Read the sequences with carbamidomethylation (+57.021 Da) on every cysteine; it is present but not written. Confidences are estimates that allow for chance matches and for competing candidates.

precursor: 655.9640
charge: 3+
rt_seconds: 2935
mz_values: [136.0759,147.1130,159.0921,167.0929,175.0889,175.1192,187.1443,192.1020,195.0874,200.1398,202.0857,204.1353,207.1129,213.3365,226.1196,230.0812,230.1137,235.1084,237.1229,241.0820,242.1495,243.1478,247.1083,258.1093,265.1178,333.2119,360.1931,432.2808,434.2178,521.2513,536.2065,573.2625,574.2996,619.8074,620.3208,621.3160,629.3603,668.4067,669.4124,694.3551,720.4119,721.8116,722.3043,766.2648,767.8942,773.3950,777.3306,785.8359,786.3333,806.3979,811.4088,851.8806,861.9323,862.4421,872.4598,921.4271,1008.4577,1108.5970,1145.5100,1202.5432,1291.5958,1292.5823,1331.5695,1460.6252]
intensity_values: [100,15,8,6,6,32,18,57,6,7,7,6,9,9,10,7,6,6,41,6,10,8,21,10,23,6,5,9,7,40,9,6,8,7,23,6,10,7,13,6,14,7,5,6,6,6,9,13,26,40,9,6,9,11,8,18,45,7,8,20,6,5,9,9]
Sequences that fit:
1. YTIQEEGHSDWVSCVR - almost certain, 99%
Modifications: only the fixed ones
Chemical formula: C84H124N24O29S
Monoisotopic mass: 1964.8687 Da
Error: +0.8 ppm
Intensity explained: 61%
Bond coverage: 12 of 15
Protein match: Small ribosomal subunit protein RACK1 (DPMN_025472, A0A9D4LPD0)
Residues: 136-151
Organism: Dreissena polymorpha
Neutral mass: 1964.870 Da
Order not shown by the fragments: Y1-T2, I3-Q4, C14-V15
Peaks accounted for: {"136.0759": "imm(Y)", "159.0921": "imm(W)", "167.0929": "int. GH-CO", "175.1192": "y1", "195.0874": "int. GH", "230.1137": "int. QE-CO", "237.1229": "a2", "242.1495": "int. IQ", "247.1083": "b2-H2O", "258.1093": "int. QE", "265.1178": "b2", "360.1931": "b3-H2O", "434.2178": "y3", "521.2513": "y4", "573.2625": "y9^2+", "620.3208": "y5", "721.8116": "y12-H2O^2+", "722.3043": "y12-NH3^2+", "785.8359": "y13-H2O^2+", "786.3333": "y13-NH3^2+", "806.3979": "y6", "921.4271": "y7", "1008.4577": "y8", "1145.5100": "y9", "1202.5432": "y10", "1331.5695": "y11", "1460.6252": "y12"}

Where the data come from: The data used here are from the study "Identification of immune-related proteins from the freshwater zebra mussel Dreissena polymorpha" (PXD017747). This sample is of Dreissena polymorpha origin. Protein digestion was performed with trypsin. Tandem mass spectra were obtained on Q Exactive HF.